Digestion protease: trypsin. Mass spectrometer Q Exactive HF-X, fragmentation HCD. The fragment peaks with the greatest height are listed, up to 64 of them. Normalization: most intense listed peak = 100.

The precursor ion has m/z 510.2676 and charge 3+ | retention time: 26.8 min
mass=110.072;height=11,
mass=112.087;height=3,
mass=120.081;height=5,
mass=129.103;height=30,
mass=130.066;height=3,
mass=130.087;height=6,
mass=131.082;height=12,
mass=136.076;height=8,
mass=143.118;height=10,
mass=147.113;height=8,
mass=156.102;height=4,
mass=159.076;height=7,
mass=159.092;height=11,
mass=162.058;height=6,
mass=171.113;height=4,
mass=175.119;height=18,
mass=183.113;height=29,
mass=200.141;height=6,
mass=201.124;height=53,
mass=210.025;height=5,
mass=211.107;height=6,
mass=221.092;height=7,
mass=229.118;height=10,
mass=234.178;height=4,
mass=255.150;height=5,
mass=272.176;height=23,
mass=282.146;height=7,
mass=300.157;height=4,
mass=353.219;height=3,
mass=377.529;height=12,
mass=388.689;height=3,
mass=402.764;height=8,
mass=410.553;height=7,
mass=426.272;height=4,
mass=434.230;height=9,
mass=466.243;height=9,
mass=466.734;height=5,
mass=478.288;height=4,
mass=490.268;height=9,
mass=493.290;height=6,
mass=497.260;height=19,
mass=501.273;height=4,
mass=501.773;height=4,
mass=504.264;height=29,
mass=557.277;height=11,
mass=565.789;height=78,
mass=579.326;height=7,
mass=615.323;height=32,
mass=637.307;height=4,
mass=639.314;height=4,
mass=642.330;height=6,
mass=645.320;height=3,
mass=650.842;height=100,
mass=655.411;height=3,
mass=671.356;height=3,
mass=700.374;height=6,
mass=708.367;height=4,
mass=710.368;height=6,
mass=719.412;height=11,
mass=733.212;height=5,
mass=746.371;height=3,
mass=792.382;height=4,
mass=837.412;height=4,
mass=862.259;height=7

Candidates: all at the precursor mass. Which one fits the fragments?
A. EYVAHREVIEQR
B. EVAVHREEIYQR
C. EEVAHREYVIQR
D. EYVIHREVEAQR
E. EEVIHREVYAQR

B fits best. The b and y ion matches total 2 for A, 12 for B, 3 for C, 3 for D and 2 for E.

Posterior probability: 0.99
Ions assigned: 110.07: immonium H; 112.09: immonium R-NH3; 136.08: immonium Y; 143.12: internal VA-CO; 171.11: internal VA; 175.12: y1; 201.12: a2; 211.11: b2-H2O; 229.12: b2; 282.15: b3-H2O; 300.16: b3; 410.55: y9^3+; 434.23: y10^3+; 466.24: y3; 466.73: b8-H2O^2+; 497.26: y7^2+; 504.26: prec-H2O^3+; 557.28: y8-NH3^2+; 565.79: y8^2+; 579.33: y4; 615.32: y9^2+; 642.33: y10-NH3^2+; 650.84: y10^2+; 700.37: y11^2+; 708.37: y5; 837.41: y6